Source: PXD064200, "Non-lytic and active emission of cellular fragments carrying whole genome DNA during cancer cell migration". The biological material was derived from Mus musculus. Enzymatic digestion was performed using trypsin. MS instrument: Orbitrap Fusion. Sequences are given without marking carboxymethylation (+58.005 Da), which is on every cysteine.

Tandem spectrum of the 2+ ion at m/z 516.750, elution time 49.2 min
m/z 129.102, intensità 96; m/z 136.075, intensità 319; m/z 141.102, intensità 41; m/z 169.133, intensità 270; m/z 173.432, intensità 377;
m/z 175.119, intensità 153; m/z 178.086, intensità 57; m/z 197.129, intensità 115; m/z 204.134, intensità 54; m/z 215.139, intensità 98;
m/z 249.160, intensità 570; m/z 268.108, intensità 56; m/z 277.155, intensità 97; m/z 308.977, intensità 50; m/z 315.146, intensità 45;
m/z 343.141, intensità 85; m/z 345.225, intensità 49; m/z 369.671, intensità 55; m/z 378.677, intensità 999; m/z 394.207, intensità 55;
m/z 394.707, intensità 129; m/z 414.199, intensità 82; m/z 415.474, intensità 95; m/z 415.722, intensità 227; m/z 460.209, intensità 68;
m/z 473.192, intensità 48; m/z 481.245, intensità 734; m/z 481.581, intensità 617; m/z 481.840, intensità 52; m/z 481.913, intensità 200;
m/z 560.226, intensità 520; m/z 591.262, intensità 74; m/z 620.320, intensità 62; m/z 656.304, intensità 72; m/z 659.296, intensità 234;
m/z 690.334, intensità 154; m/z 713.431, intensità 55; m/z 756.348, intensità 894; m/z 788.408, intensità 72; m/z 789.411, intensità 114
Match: LYPVSCHR, probability 99%
Formula: C45H69N13O13S | Bonds covered: 6 of 7 | Protein match: Lactadherin (Mfge8, P21956) | Protein positions: 285-292 | Protein's organism: Mus musculus
Peaks accounted for:
m/z 129.102, intensità 96 <?>; m/z 136.075, intensità 319 <immonium Y>; m/z 141.102, intensità 41 <?>; m/z 169.133, intensità 270 <internal-PV-CO>; m/z 173.432, intensità 377 <?>;
m/z 175.119, intensità 153 <y1>; m/z 178.086, intensità 57 <?>; m/z 197.129, intensità 115 <internal-PV>; m/z 204.134, intensità 54 <?>; m/z 215.139, intensità 98 <?>;
m/z 249.160, intensità 570 <a2>; m/z 268.108, intensità 56 <?>; m/z 277.155, intensità 97 <b2>; m/z 308.977, intensità 50 <?>; m/z 315.146, intensità 45 <?>;
m/z 343.141, intensità 85 <?>; m/z 345.225, intensità 49 <?>; m/z 369.671, intensità 55 <y6-H2O++>; m/z 378.677, intensità 999 <y6++>; m/z 394.207, intensità 55 <?>;
m/z 394.707, intensità 129 <?>; m/z 414.199, intensità 82 <?>; m/z 415.474, intensità 95 <?>; m/z 415.722, intensità 227 <?>; m/z 460.209, intensità 68 <y7++>;
m/z 473.192, intensità 48 <y3>; m/z 481.245, intensità 734 <?>; m/z 481.581, intensità 617 <?>; m/z 481.840, intensità 52 <?>; m/z 481.913, intensità 200 <?>;
m/z 560.226, intensità 520 <y4>; m/z 591.262, intensità 74 <?>; m/z 620.320, intensità 62 <?>; m/z 656.304, intensità 72 <?>; m/z 659.296, intensità 234 <y5>;
m/z 690.334, intensità 154 <?>; m/z 713.431, intensità 55 <?>; m/z 756.348, intensità 894 <y6>; m/z 788.408, intensità 72 <?>; m/z 789.411, intensità 114 <?>